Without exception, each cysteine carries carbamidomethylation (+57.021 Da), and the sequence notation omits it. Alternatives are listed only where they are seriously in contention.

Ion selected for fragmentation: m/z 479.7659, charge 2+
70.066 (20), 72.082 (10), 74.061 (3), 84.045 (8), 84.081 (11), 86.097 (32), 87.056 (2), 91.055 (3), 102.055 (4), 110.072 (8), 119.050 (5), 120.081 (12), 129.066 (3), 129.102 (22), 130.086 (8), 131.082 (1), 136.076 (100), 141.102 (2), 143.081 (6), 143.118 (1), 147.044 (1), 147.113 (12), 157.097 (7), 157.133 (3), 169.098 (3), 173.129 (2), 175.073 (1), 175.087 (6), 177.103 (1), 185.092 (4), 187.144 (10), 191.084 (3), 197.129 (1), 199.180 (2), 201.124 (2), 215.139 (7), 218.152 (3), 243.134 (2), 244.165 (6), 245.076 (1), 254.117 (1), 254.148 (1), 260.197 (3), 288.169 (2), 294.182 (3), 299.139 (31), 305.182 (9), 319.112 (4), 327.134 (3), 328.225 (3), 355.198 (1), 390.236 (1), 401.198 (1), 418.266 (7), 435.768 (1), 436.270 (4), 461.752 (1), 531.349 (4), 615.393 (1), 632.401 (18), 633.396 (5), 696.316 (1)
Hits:
* YYTLLSAK (prob. 0.99)
PTMs: none
Formula: C46H71N9O13
Share of listed intensity explained: 64%
Backbone bonds with an ion: 6 of 7
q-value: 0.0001
Protein match: Tyrosine--tRNA ligase (tyrS, Q9ZL69)
Organism: Helicobacter pylori
Fragment matches: 74.06 is Imm-T; 84.08 is Imm-K-17; 86.10 is Imm-L/I; 129.10 is y1-18; 130.09 is y1-17; 136.08 is Imm-Y; 147.11 is y1; 187.14 is int TL-28; 197.13 is int TL-18; 201.12 is y2-17; 215.14 is int TL; 218.15 is y2; 299.14 is a2; 305.18 is y3; 327.13 is b2; 328.23 is int TLL; 418.27 is y4; 531.35 is y5; 632.40 is y6

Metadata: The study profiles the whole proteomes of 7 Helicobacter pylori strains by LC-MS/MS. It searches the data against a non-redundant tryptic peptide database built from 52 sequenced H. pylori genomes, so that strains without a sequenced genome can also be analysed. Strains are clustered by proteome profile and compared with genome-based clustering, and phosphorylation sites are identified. The sample: organism: Helicobacter pylori. Digestion: trypsin.